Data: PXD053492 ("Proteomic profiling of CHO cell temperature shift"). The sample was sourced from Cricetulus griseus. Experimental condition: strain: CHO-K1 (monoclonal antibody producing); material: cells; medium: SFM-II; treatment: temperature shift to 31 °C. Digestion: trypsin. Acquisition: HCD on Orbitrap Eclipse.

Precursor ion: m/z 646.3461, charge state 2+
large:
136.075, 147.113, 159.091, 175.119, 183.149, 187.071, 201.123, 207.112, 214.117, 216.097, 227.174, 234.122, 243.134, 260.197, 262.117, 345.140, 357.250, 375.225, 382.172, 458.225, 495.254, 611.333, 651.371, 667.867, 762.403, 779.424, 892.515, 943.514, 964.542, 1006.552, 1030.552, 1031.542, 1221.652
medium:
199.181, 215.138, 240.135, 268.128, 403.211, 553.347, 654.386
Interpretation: EGVNIQYLDLK, probability 99%
Mods: none
Molecular formula: C58H94N14O19
Theoretical neutral mass: 1290.6820 Da
Matched intensity: 38%
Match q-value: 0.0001
Precursor neutral mass: 1290.678 Da
Order taken from the database: E1-G2, Y7-L8
What each peak is: 147.11 is y1, 260.20 is y2, 375.23 is y3, 651.37 is y5, 779.42 is y6, 892.52 is y7, 1006.55 is y8, 187.07 is b2, 762.40 is y6-NH3, 268.13 is b3-H2O, 382.17 is b4-H2O, 495.25 is b5-H2O, 136.08 is immonium Y